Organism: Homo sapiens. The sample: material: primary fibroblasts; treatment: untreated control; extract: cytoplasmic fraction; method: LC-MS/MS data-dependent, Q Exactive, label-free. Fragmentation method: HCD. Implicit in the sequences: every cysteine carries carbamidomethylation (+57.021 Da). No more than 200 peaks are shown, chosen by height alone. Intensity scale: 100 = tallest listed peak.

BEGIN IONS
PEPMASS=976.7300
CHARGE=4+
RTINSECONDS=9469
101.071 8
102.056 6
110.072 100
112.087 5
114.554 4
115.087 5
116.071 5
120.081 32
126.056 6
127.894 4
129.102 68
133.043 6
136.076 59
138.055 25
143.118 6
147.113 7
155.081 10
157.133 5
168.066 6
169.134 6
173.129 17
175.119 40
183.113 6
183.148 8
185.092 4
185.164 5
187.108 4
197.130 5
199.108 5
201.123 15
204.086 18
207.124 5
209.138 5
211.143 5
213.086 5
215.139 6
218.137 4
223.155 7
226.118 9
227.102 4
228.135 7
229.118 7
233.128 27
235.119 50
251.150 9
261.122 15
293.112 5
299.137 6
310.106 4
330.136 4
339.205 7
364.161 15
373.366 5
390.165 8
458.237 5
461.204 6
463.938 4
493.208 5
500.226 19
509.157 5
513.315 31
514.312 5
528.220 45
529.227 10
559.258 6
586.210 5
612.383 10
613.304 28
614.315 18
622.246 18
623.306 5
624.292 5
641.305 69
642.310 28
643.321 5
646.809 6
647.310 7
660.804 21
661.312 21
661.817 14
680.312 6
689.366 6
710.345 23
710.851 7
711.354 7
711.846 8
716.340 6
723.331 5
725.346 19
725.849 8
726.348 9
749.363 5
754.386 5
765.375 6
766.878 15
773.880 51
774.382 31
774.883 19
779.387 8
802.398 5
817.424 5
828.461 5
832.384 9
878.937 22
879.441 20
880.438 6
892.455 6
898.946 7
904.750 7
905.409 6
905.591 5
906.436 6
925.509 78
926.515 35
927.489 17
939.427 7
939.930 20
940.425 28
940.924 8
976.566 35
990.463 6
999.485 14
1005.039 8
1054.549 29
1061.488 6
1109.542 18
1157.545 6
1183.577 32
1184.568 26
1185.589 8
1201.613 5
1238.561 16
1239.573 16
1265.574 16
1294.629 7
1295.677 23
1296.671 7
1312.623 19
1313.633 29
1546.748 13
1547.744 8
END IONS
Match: IRFGGEHIPNSPFHVLACDPLPHEEEPSEVPQLR
Match confidence: highly likely, 90%
Mods: only the fixed ones
Monoisotopic mass: 3902.9162 Da
Matched intensity: 38%
Neutral mass: 3902.891 Da
Ions assigned: imm Q (101.071); imm E (102.056); imm H (110.072); imm R-NH3 (112.087); imm F (120.081); imm C(cam) (133.043); y1 (175.119); b3^2 (209.138); int. PNS (299.137); int. PQL (339.205); int. PHE (364.161); y4 (513.315); y5 (612.383); int. PHEEE (622.246); b6-NH3 (643.321); int. PNSPFH (680.312); y12-H2O^2 (716.340); y12^2 (725.346); y12^2 isotope (725.849); y12^2 2nd isotope (726.348); y13-NH3^2 (765.375); y13^2 (773.880); y13^2 isotope (774.382); y13^2 2nd isotope (774.883); b7-H2O (779.387); y7 (828.461); y15^2 (878.937); y15^2 isotope (879.441); b16-H2O^2 (892.455); y8 (925.509); y8 isotope (926.515); y9 (1054.549); y10 (1183.577); y11-H2O (1294.629); y11 (1312.623); y11 isotope (1313.633); y13 (1546.748); y13 isotope (1547.744)